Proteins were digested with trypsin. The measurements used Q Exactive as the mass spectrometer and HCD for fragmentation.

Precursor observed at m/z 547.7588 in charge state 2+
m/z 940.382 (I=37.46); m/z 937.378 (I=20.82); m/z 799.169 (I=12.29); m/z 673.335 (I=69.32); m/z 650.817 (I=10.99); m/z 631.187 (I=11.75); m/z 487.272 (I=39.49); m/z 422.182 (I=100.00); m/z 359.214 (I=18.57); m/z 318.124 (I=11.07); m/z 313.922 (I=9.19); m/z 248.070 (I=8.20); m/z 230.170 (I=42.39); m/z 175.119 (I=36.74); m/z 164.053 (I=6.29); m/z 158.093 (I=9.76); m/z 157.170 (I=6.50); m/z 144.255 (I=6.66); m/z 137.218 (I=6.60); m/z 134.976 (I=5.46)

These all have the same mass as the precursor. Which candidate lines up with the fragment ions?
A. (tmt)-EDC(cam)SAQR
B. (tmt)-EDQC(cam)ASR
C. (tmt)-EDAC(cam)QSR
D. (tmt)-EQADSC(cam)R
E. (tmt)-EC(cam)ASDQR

The peptide is (tmt)-EQADSC(cam)R (D). Compare the matched b and y ions: 2 for A, 2 for B, 2 for C, 5 for D and 2 for E.

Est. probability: 0.90
Labelled peaks: [(175.12, "y1+"), (422.18, "y3+"), (359.21, "b1+"), (487.27, "b2+"), (673.34, "b4+"), (158.09, "y1-NH3+"), (318.12, "y2-NH3+"), (248.07, "internal SC(cam)"), (230.17, "tag ion")]